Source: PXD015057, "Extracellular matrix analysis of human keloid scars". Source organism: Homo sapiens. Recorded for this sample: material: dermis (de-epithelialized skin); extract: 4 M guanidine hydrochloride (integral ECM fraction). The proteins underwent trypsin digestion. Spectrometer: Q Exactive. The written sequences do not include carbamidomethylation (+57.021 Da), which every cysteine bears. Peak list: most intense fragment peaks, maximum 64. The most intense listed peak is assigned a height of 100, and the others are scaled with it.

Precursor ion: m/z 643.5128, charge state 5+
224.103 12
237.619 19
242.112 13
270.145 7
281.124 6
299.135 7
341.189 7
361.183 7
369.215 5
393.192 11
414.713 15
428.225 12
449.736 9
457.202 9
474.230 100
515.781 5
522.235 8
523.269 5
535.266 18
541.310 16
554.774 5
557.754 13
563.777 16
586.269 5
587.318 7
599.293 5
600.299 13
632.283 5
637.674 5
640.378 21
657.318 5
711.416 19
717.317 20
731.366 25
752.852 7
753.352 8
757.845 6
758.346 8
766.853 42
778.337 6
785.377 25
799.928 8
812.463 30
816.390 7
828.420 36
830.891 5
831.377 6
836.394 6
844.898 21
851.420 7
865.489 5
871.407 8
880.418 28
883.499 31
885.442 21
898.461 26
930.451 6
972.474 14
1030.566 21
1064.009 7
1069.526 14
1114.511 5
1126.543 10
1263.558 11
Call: GPSGPP(+15.99)GPDGNKGEP(+15.99)GVVGAVGTAGPSGPSGLP(+15.99)GER (tentative)
Precursor neutral mass: 3212.528 Da
Matched peaks: y3 = 361.183, y4 = 474.230, y4 2+ = 237.619, y5 = 587.318, y7 = 731.366, y8 = 828.420, y8 2+ = 414.713, y9 = 885.442, y10 = 972.474, y11 = 1069.526, y11 2+ = 535.266, y12 = 1126.543, y12 2+ = 563.777, y13 2+ = 599.293, b3 = 242.112, b4 = 299.135, b9 = 778.337, b14 = 1263.558, b14 2+ = 632.283, b16 2+ = 717.317, b17 2+ = 766.853, b18 2+ = 816.390, b19 2+ = 844.898, b20 2+ = 880.418, y4-NH3 = 457.202, y12-H2O 2+ = 554.774, b3-H2O = 224.103, b4-H2O = 281.124, b17-H2O 2+ = 757.845, b20-H2O 2+ = 871.407, b25-H2O 2+ = 1064.009, int P(+15.99)GV = 270.145, int P(+15.99)GVV = 369.215, b17-H2O 2+ 13C = 758.346